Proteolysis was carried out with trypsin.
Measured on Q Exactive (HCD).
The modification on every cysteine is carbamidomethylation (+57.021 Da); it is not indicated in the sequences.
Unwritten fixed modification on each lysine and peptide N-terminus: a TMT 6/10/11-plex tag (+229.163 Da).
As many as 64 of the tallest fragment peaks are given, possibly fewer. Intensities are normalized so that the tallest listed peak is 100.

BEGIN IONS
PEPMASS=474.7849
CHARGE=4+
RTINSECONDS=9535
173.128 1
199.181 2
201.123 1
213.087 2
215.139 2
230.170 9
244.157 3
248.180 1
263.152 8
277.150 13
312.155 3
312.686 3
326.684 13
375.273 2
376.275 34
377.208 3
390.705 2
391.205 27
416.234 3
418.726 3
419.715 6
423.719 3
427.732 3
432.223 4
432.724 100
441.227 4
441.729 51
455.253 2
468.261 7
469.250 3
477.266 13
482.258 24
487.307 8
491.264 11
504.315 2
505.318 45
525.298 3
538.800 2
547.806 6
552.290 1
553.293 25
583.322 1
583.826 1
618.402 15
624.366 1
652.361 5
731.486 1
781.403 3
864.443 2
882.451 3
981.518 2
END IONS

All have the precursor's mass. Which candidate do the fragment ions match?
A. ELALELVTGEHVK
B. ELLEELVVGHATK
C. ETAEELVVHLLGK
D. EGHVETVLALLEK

D, namely EGHVETVLALLEK.

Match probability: 0.99
Identified fragments: b6-H2O²⁺ = 432.724, b6²⁺ = 441.729, y2 = 505.318, y1 = 376.275, b5²⁺ = 391.205, b3 = 553.293, b7-H2O²⁺ = 482.258, y3 = 618.402, b4²⁺ = 326.684, b3²⁺ = 277.150, b7²⁺ = 491.264, intact tag = 230.170, y2-H2O = 487.307, b8²⁺ = 547.806, b4 = 652.361, a3 = 525.298, b5 = 781.403, y2-H2O²⁺ = 244.157, b2 = 416.234, b6 = 882.451, b6-H2O = 864.443, b7 = 981.518, b8-H2O²⁺ = 538.800, a4 = 624.366, internal TV-CO = 173.128, b9²⁺ isotope = 583.826, internal TV = 201.123, y4 = 731.486, b9²⁺ = 583.322